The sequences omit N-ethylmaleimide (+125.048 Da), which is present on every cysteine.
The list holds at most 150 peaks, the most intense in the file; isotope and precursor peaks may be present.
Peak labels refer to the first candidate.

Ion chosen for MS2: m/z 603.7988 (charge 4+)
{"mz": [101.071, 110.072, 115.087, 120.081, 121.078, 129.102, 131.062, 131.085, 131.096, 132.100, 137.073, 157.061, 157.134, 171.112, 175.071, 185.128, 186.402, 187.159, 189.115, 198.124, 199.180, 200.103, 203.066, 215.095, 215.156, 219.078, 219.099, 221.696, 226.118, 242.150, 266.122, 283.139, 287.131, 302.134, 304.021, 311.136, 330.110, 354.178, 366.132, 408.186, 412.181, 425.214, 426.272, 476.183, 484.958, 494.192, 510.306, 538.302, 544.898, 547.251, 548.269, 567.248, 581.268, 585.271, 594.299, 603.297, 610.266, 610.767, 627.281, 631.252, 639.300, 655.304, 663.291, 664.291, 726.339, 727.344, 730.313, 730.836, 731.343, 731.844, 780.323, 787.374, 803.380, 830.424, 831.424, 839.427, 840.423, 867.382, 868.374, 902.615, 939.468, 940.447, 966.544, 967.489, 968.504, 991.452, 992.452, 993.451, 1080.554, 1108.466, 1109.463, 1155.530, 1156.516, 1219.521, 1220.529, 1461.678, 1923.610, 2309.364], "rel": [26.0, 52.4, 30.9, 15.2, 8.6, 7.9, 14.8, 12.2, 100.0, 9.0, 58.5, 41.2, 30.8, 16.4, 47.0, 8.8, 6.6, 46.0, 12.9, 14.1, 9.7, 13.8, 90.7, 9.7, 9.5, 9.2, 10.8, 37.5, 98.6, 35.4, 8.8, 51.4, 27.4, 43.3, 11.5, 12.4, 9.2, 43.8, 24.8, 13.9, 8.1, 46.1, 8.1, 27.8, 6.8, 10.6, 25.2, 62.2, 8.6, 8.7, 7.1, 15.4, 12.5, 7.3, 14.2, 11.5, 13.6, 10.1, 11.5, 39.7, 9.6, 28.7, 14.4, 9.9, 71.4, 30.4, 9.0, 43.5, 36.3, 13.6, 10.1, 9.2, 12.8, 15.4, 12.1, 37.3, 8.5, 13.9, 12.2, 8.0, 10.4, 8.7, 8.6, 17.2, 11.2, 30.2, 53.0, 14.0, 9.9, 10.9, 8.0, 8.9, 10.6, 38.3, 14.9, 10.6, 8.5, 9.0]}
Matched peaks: {"219.099": "y2 +AE", "366.132": "y3 +M[Oxidation]", "494.192": "y4 +Q", "631.252": "y5 +H", "730.313": "y6 +V", "867.382": "y7 +H", "1219.521": "y11", "610.266": "y11++", "730.836": "y14++ +GAI", "787.374": "y15++ +L", "203.066": "b2 +SD", "302.134": "b3 +V", "655.304": "b7", "726.339": "b8 +A", "839.427": "b9 +I", "1080.554": "b12 +LGA", "476.183": "y4-H2O", "803.380": "y7-CH4SO", "1155.530": "y11-CH4SO", "567.248": "b6-NH3", "175.071": "a2", "200.103": "internal GAA", "242.150": "internal LGA", "266.122": "internal GAH", "283.139": "internal PQG", "354.178": "internal PQGA", "425.214": "internal PQGAA", "101.071": "immonium Q", "110.072": "immonium H", "610.767": "y11++ isotope", "727.344": "b8 isotope", "731.343": "y14++ isotope", "731.844": "y14++ 2nd isotope", "1220.529": "y11 isotope"}
Ranking:
* SDVPQGAAILGAISGAHHVHQM[Oxidation]AE - 99%
PTMs: oxidation on M22; Precursor error: +0.4 ppm; Explained intensity: 45%; Bonds covered: 14 of 23; Protein match: Fructose-bisphosphate aldolase class 2 (fbaA, P0AB72); Protein's organism: Escherichia coli; Termini: one end was not made by the enzyme

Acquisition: Material from Escherichia coli was analysed. Sample conditions: material: periplasmic proteins; medium: M9 medium; mixed: unlabeled and 15N-labeled cells; fraction: 7. enzyme=trypsin. These are HCD spectra acquired on Q Exactive.